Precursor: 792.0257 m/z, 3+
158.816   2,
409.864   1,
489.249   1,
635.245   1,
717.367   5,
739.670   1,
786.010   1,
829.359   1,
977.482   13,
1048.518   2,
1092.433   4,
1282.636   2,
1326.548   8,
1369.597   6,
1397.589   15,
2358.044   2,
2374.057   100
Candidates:
* GTGENSTC[Carbamidomethyl]REPHAPYPPGYQR (prob. 60%)
Neutral mass: 2373.055 Da
Assignments: [(2374.057, "prec"), (1397.589, "b13"), (977.482, "y8"), (1326.548, "b12"), (1369.597, "a13"), (717.367, "y6"), (1092.433, "b10"), (1282.636, "y11"), (1048.518, "y9"), (786.010, "prec-18^3"), (829.359, "b15^2"), (489.249, "y8^2")]

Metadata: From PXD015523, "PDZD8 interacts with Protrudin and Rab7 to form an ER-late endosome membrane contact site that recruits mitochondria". The sample was prepared from Homo sapiens. Experimental condition: strain: HCT116; material: cells; treatment: DSP crosslinking; extract: immunoprecipitation, on-bead tryptic digest. Proteins were subjected to digestion with trypsin. These spectra were measured on Q Exactive Plus. Fragment peaks have been charge-reduced to 1+ wherever their charge could be determined.